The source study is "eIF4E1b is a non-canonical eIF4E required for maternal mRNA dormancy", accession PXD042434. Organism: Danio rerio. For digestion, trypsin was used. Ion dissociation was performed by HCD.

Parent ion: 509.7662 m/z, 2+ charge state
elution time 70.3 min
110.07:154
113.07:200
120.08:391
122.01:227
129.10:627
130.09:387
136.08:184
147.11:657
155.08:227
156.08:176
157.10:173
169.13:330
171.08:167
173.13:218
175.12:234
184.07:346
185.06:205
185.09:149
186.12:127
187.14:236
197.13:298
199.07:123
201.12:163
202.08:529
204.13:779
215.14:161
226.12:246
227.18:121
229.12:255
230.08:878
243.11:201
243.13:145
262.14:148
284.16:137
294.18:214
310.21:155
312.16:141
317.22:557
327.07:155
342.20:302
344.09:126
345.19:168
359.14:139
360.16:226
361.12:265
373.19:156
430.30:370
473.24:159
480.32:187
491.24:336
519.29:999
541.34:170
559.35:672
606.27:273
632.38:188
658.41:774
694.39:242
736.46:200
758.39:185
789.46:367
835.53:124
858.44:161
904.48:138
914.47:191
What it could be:
1) NDMVELLGK (near certain, 99%)
Modified residues: none
Elemental formula: C43H75N11O15S
Precursor mass error: +1.3 ppm
Cleavages seen: 8 of 8
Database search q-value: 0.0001
Species: Danio rerio
Observed mass: 1017.518 Da
Stretches of unproven order: none
Fragment ions:
- y1-H2O, 129.10
- y1-NH3, 130.09
- y1, 147.11
- y2-H2O, 186.12
- a2, 202.08
- y2, 204.13
- b2, 230.08
- y3, 317.22
- int(VEL), 342.20
- b3-NH3, 344.09
- int(MVE), 360.16
- b3, 361.12
- y4, 430.30
- int(MVEL), 473.24
- y5-H2O, 541.34
- y5, 559.35
- y6, 658.41
- y7, 789.46
- y8, 904.48